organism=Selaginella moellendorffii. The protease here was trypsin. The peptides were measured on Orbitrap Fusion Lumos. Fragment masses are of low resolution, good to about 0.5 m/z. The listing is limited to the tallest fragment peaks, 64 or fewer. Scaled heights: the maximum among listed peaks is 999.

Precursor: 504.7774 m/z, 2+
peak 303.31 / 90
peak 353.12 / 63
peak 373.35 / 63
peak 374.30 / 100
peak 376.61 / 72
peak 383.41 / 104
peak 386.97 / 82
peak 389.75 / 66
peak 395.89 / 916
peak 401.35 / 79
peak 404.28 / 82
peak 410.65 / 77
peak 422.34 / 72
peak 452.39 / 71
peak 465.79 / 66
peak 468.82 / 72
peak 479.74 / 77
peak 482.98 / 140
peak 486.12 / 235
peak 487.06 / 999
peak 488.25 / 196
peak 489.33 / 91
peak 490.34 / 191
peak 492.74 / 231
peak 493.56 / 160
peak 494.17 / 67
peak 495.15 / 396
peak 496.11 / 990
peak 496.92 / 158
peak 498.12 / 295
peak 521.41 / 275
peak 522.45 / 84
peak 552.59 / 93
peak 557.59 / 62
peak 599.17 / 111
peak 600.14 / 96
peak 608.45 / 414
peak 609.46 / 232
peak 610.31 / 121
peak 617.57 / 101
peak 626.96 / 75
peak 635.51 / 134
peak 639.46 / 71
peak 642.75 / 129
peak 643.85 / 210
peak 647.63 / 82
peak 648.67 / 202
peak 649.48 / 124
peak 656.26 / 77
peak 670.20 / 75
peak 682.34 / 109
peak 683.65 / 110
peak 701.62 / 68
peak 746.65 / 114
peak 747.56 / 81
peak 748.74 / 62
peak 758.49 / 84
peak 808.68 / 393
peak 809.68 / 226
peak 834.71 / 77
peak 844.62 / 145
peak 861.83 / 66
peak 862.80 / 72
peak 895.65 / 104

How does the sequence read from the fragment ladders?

Precursor m/z 504.7774, charge 2+, neutral mass 1007.540 Da.

y fragments, read from the C-terminus, starting with one water and one proton (19.018):
y2 303.31: +284.29 = possibly F + H, or H + M(+15.99), or K/Q + R
y3 374.30: +70.99 = A
y4 521.41: +147.11 = F
y5 608.45: +87.04 = S
y7 808.68: +200.23 = possibly A + E, or C + P, or L/I + S, or T + V
y8 895.65: +86.97 = S
MH+ - last y ion: 112.90 = L/I

Starting from a proton (1.007), the b series reads from the N-terminus:
b 401.35: +400.34 = a gap that this step does not resolve
b 635.51: +234.16 = a gap that this step does not resolve
b 834.71: +199.20 = possibly A + K/Q
The whole peptide (MH+ - H2O) lies 155.83 above the last b ion, matching R

From b 834.71, y 303.31 and the neutral mass: 128.47 = K/Q

Result: LS[200.23 Da]SFA(K/Q)R, incomplete where a mass is shown. Any L could be I.

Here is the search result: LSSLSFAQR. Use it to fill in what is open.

SL accounts for the 200.23 gap (calc. 200.116).
The peptide's calculated mass is 1007.540 Da.

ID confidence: high, 99%
Labelled peaks: 496.11: prec-H2O 2+, 608.45: y5, 808.68: y7, 521.41: y4, 809.68: y7 iso1, 635.51: b6, 383.41: b4-H2O, 895.65: y8, 374.30: y3, 303.31: y2, 522.45: y4 iso1, 401.35: b4, 834.71: b8, 373.35: a4